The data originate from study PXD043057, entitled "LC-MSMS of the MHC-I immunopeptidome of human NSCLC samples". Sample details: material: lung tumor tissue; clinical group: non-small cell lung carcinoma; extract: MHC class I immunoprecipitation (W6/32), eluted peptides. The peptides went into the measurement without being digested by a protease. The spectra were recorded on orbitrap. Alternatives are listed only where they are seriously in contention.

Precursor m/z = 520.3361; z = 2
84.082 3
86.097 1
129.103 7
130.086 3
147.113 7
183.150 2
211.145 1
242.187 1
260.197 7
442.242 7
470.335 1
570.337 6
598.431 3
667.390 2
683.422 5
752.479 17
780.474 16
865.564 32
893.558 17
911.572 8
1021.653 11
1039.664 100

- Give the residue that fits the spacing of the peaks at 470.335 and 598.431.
  Here the gap is 128.096, a match for lysine (K) with its residue mass of 128.095.

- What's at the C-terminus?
  Lysine, written K.

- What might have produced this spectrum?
  GRIDKPILK (almost certain, 99%)

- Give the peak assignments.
  imm K-NH3 84.082, imm L/I 86.097, y(1)-H2O 129.103, y(1)-NH3 130.086, y(1) 147.113, y(2)-H2O 242.187, y(2) 260.197, b(4) 442.242, y(4) 470.335, b(5) 570.337, y(5) 598.431, b(6) 667.390, a(7) 752.479, b(7) 780.474, a(8) 865.564, b(8) 893.558, p 1039.664

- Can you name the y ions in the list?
  y1, y2, y4 and y5.